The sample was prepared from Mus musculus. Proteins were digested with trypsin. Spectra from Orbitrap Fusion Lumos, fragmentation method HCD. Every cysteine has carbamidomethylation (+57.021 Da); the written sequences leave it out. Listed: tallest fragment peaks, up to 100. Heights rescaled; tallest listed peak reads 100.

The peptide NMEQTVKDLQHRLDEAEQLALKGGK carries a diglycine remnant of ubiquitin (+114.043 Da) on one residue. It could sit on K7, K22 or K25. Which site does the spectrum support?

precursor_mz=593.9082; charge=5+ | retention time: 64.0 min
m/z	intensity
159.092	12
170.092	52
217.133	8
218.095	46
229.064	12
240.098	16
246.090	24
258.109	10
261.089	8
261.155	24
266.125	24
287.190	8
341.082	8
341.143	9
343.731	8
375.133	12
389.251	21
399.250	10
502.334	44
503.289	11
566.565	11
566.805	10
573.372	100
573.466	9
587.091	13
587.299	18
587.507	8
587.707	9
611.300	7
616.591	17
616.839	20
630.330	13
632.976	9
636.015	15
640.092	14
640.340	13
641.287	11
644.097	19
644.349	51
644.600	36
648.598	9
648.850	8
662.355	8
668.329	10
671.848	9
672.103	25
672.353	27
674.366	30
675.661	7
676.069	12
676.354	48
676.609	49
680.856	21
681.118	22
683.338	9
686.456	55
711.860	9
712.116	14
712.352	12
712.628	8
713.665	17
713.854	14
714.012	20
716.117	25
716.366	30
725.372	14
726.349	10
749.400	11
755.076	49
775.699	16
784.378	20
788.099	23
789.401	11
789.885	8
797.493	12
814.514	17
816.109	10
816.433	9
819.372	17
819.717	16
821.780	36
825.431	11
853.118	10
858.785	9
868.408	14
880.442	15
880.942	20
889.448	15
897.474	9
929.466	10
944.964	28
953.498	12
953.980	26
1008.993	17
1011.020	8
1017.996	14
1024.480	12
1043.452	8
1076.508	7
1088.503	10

Localization to K7 is in line with y5 at 502.334, y6 at 573.372 and y7 at 686.456; localization to K22 is not. Modification at K7 explains y5 at 502.334, y6 at 573.372 and y7 at 686.456; modification at K25 does not. The site is K7, and the peptide is written NMEQTVK(gg)DLQHRLDEAEQLALKGGK.

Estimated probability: 99%
Assignments: 218.095 is a2, 229.064 is b2-NH3, 246.090 is b2, 261.155 is y3, 287.190 is y6²⁺, 343.731 is y7²⁺, 375.133 is b3, 389.251 is y4, 399.250 is y8-NH3²⁺, 502.334 is y5, 573.372 is y6, 636.015 is y17³⁺, 674.366 is y18³⁺, 686.456 is y7, 755.076 is y19³⁺, 788.099 is y20³⁺, 797.493 is y8-NH3, 814.514 is y8, 821.780 is y21³⁺, 1043.452 is b8-NH3, 1076.508 is b17²⁺